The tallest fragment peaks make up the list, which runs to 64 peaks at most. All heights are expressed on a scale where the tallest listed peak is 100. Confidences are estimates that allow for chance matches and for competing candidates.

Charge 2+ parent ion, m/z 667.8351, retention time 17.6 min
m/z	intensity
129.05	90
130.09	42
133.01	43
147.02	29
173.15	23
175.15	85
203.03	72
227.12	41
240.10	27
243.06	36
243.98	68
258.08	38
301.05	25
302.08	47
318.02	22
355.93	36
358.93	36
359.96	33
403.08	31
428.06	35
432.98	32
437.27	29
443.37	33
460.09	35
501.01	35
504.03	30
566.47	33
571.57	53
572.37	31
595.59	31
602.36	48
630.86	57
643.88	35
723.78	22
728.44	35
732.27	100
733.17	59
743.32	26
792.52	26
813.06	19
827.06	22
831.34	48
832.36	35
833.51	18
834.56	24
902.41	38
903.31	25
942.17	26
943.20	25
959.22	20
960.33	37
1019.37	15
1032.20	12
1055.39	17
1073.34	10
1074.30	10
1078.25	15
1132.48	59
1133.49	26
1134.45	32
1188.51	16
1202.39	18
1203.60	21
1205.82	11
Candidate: MADDAVTLDKQK
How sure: confident
Elemental formula: C55H95N15O21S
Calculated mass: 1333.6548 Da
Mass error: +0.7 ppm
Backbone bonds with an ion: 8 of 11
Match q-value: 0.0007
Neutral mass: 1333.656 Da
Stretches of unproven order: T7-D9, K10-Q11
Marked peaks:
m/z 147.02: y1
m/z 203.03: b2
m/z 318.02: b3
m/z 403.08: y3
m/z 432.98: b4
m/z 504.03: b5
m/z 602.36: y11²⁺
m/z 732.27: y6
m/z 733.17: y6 M+1
m/z 831.34: y7
m/z 902.41: y8
m/z 903.31: y8 M+1
m/z 1132.48: y10
m/z 1133.49: y10 M+1
m/z 1188.51: b11
m/z 1203.60: y11

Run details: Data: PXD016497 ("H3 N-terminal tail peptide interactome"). Taxon: Xenopus laevis. Sample conditions: material: egg extract; extract: biotinylated H3.3 N-terminal tail peptide pull-down, streptavidin beads. The enzyme used for digestion was trypsin. Data were collected with HCD fragmentation on Orbitrap Fusion. Fragment tolerance: 0.5 m/z.